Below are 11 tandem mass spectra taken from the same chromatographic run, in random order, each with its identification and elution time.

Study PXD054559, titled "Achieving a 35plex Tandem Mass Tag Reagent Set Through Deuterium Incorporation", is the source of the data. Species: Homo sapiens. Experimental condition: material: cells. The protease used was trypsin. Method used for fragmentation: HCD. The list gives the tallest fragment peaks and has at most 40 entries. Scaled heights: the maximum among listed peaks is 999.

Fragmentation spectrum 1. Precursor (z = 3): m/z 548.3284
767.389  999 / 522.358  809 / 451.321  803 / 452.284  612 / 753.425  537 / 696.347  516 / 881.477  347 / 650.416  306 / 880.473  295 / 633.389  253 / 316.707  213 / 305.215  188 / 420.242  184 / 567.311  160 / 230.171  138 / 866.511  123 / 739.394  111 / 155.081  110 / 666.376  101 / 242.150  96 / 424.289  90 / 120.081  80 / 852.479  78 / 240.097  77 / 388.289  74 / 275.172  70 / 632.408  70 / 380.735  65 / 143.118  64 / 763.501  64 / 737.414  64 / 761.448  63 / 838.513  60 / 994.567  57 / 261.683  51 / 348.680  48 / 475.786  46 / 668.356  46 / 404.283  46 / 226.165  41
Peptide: [TMTpro]-DFEAIIQAK[TMTpro], almost certain
Ions assigned: 120.081 is Imm-F, 226.165 is y1 2+, 242.150 is int IQ, 261.683 is y2 2+, 305.215 is tag ion, 420.242 is b1, 451.321 is y1, 522.358 is y2, 567.311 is b2, 632.408 is y3-H2O, 633.389 is y3-NH3, 650.416 is y3, 668.356 is a3, 696.347 is b3, 739.394 is a4, 763.501 is y4, 767.389 is b4, 852.479 is a5, 880.473 is b5
Retention time: 69.9 min

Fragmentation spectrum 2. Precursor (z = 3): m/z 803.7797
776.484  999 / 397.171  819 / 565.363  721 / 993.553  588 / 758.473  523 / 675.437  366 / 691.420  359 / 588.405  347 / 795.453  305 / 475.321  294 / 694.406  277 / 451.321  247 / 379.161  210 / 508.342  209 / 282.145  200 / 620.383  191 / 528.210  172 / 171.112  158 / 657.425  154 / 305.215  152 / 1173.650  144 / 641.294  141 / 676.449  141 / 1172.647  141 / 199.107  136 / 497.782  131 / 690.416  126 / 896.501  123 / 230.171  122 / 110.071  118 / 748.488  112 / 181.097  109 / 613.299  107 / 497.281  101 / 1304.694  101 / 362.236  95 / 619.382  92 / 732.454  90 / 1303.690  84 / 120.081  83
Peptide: [TMTpro]-GLISTPPSDMLPTTEGGK[TMTpro], almost certain
Ions assigned: 171.112 is int TP-CO, 181.097 is int TP-H2O, 199.107 is int TP, 282.145 is int PPS, 305.215 is tag ion, 362.236 is b1, 397.171 is int PPSD, 451.321 is y1, 475.321 is b2, 497.281 is y7 2+, 508.342 is y2, 528.210 is int PPSDM, 565.363 is y3, 588.405 is b3, 641.294 is int PPSDML, 657.425 is b4-H2O, 675.437 is b4, 694.406 is y4, 748.488 is a5, 758.473 is b5-H2O, 776.484 is b5, 795.453 is y5, 896.501 is y6, 993.553 is y7, 1172.647 is b9, 1173.650 is b9 isotope, 1303.690 is b10, 1304.694 is b10 isotope
Retention time: 72.2 min

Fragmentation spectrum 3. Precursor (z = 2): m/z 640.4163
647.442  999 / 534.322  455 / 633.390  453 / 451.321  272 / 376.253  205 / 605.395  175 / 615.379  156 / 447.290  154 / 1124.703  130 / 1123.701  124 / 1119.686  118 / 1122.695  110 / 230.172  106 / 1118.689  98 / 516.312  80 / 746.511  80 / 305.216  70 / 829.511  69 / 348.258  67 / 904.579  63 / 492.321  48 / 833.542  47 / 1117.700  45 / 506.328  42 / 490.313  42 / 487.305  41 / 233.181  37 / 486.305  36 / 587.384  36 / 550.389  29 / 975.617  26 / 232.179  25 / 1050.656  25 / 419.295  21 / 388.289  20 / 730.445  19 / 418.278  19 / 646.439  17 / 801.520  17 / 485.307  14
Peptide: [TMTpro]-AASVPVK[TMTpro], almost certain
Ions assigned: 305.216 is tag ion, 348.258 is a1, 376.253 is b1, 419.295 is a2, 447.290 is b2, 451.321 is y1, 506.328 is a3, 516.312 is b3-H2O, 534.322 is b3, 550.389 is y2, 605.395 is a4, 615.379 is b4-H2O, 633.390 is b4, 647.442 is y3, 730.445 is b5, 746.511 is y4, 801.520 is a6, 829.511 is b6, 833.542 is y5, 904.579 is y6
Retention time: 25.4 min

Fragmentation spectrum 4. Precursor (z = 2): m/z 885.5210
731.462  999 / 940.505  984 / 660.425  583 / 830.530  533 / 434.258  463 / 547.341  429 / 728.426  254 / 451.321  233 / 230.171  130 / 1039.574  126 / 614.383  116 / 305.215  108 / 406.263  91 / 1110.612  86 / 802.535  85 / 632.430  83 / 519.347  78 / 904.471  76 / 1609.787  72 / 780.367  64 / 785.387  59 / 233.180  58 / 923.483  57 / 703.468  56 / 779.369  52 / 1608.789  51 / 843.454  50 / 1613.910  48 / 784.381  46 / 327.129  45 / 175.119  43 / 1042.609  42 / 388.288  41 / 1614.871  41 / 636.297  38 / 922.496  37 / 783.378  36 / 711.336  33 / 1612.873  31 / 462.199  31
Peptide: [TMTpro]-ELLAVPDNYK[TMTpro], almost certain
Ions assigned: 305.215 is tag ion, 327.129 is int PDN, 406.263 is a1, 434.258 is b1, 451.321 is y1, 519.347 is a2, 547.341 is b2, 614.383 is y2, 632.430 is a3, 660.425 is b3, 703.468 is a4, 728.426 is y3, 731.462 is b4, 802.535 is a5, 830.530 is b5, 843.454 is y4, 922.496 is y5-H2O, 923.483 is y5-NH3, 940.505 is y5, 1039.574 is y6, 1042.609 is b7, 1110.612 is y7
Retention time: 62.7 min

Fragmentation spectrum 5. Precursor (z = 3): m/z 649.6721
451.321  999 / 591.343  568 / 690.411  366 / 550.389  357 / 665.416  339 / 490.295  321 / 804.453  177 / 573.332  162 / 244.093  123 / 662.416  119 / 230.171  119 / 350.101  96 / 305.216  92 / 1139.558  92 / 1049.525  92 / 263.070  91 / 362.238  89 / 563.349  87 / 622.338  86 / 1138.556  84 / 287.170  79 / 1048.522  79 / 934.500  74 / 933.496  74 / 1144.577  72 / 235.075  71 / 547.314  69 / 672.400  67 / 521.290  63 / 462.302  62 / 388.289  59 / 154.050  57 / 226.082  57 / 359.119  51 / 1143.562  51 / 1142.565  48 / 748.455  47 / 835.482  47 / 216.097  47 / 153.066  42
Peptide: [TMTpro]-GQTVNEDSM[Oxidation]DVK[TMTpro], almost certain
Ions assigned: 216.097 is int NE-CO, 226.082 is int NE-H2O, 235.075 is int SM[Oxidation], 244.093 is int NE, 263.070 is int M[Oxidation]D, 305.216 is tag ion, 350.101 is int DSM[Oxidation], 359.119 is int NED, 362.238 is b1, 451.321 is y1, 462.302 is a2, 490.295 is b2, 550.389 is y2, 563.349 is a3, 573.332 is b3-H2O, 591.343 is b3, 662.416 is a4, 665.416 is y3, 672.400 is b4-H2O, 690.411 is b4, 748.455 is y4-CH4SO, 804.453 is b5, 835.482 is y5-CH4SO, 933.496 is b6, 934.500 is b6 isotope, 1048.522 is b7, 1049.525 is b7 isotope, 1143.562 is y7
Retention time: 17.7 min

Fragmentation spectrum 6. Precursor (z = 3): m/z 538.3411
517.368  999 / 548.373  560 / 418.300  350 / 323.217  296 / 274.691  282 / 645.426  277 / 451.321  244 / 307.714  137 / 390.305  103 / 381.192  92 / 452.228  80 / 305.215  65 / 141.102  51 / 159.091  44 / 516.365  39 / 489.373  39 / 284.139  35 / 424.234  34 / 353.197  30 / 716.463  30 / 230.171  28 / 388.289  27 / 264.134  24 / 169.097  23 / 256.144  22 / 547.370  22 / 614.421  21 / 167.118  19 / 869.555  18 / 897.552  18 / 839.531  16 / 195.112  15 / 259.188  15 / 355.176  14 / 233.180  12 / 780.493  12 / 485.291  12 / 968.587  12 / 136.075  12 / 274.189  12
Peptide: [TMTpro]-IVPPWAPPK[TMTpro], almost certain
Ions assigned: 141.102 is int AP-CO, 159.091 is Imm-W, 167.118 is int PP-CO, 169.097 is int AP, 195.112 is int PP, 256.144 is int PW-CO, 274.691 is y2 2+, 284.139 is int PW, 305.215 is tag ion, 323.217 is y3 2+, 355.176 is int PWA, 381.192 is int PPW, 390.305 is a1, 418.300 is b1, 451.321 is y1, 452.228 is int PPWA, 489.373 is a2, 517.368 is b2, 548.373 is y2, 614.421 is b3, 645.426 is y3, 716.463 is y4, 869.555 is a5, 897.552 is b5, 968.587 is b6
Retention time: 73.5 min

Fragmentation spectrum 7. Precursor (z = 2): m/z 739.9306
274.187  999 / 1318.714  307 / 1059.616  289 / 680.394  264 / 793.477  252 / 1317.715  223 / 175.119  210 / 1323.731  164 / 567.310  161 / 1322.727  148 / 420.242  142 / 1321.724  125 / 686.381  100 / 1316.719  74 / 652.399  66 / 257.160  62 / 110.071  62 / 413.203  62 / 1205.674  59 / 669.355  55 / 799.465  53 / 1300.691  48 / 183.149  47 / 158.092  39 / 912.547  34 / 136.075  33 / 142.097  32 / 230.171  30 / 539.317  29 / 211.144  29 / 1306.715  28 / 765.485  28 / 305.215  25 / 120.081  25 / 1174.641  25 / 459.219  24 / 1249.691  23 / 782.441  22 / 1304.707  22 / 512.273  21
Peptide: [TMTpro]-DFILPISDVR, almost certain
Ions assigned: 120.081 is Imm-F, 158.092 is y1-NH3, 175.119 is y1, 183.149 is int LP-CO, 211.144 is int LP, 257.160 is y2-NH3, 274.187 is y2, 305.215 is tag ion, 413.203 is int PISD, 420.242 is b1, 459.219 is y4-NH3, 512.273 is int PISDV, 539.317 is a2, 567.310 is b2, 652.399 is a3, 669.355 is y6-NH3, 680.394 is b3, 686.381 is y6, 765.485 is a4, 782.441 is y7-NH3, 793.477 is b4, 799.465 is y7, 912.547 is y8, 1059.616 is y9, 1205.674 is b8
Retention time: 79.7 min

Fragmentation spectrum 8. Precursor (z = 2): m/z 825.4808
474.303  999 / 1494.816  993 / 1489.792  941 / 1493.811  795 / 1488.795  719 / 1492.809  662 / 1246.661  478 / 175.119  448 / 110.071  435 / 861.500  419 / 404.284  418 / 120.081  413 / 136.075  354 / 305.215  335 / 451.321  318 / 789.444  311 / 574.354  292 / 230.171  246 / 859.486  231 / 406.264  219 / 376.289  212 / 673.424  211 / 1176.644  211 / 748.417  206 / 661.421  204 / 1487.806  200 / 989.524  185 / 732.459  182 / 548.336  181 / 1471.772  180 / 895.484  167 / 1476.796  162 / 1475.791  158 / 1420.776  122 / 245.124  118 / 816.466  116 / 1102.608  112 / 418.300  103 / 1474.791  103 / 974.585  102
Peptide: [TMTpro]-VGSIAELSDLVSR, highly likely
Ions assigned: 175.119 is y1, 245.124 is y2-NH3, 305.215 is tag ion, 376.289 is a1, 404.284 is b1, 474.303 is y4, 548.336 is b3, 661.421 is b4, 732.459 is b5, 789.444 is y7, 816.466 is precursor-H2O 2+, 861.500 is b6, 974.585 is b7, 989.524 is y9, 1102.608 is y10, 1176.644 is b9, 1246.661 is y12
Retention time: 83.6 min

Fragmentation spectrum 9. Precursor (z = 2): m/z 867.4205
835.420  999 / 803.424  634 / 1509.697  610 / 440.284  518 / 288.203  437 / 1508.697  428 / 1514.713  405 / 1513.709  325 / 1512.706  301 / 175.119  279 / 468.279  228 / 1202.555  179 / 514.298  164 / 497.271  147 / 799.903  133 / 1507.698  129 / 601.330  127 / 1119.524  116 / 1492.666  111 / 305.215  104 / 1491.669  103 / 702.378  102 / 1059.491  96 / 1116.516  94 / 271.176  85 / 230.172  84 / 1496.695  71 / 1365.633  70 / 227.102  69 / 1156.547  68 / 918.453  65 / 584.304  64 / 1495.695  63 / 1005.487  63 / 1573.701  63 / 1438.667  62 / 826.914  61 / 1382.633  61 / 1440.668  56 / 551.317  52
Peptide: [TMTpro]-YM[Oxidation]NSDTTSPELR, almost certain
Ions assigned: 175.119 is y1, 227.102 is int PE, 271.176 is y2-NH3, 288.203 is y2, 305.215 is tag ion, 440.284 is a1, 468.279 is b1, 497.271 is y4-NH3, 514.298 is y4, 551.317 is b2-CH4SO, 584.304 is y5-NH3, 601.330 is y5, 702.378 is y6, 803.424 is y7, 835.420 is precursor-CH4SO 2+, 918.453 is y8, 1005.487 is y9, 1119.524 is y10, 1156.547 is b8-CH4SO, 1382.633 is b10-CH4SO
Retention time: 18.4 min

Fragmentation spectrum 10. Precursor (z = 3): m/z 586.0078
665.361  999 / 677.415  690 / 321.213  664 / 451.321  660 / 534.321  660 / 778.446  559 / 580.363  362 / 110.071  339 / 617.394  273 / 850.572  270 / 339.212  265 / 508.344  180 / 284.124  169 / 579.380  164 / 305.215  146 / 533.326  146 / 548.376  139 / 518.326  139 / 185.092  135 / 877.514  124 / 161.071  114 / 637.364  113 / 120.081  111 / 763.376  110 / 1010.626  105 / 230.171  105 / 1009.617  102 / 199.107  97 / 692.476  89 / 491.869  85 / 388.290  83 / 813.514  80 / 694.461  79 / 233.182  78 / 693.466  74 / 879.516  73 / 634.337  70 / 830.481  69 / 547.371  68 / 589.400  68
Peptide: [TMTpro]-TQMLVTTPEK[TMTpro], highly likely
Ions assigned: 199.107 is int TP, 305.215 is tag ion, 339.212 is y3 2+, 451.321 is y1, 534.321 is b2, 580.363 is y2, 637.364 is a3, 665.361 is b3, 677.415 is y3, 778.446 is b4, 877.514 is b5, 879.516 is y5
Retention time: 45.7 min

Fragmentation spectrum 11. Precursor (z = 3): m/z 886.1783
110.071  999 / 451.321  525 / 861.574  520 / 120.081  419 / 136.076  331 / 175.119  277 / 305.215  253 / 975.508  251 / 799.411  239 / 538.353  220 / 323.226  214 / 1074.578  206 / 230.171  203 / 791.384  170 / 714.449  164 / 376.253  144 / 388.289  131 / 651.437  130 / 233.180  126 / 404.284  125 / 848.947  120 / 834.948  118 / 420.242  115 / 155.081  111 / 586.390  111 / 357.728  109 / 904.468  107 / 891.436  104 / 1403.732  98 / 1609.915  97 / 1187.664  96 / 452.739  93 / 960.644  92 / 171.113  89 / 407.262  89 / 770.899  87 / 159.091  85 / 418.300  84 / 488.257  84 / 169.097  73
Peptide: [TMTpro]-DQENLAVITDHGVVPLLSK[TMTpro], almost certain
Ions assigned: 110.071 is Imm-H, 171.113 is int AV, 305.215 is tag ion, 420.242 is b1, 451.321 is y1, 538.353 is y2, 651.437 is y3, 770.899 is b11 2+, 791.384 is b4, 799.411 is b12 2+, 848.947 is b13 2+, 861.574 is y5, 904.468 is b5, 960.644 is y6, 975.508 is b6, 1074.578 is b7, 1187.664 is b8, 1403.732 is b10
Retention time: 85.1 min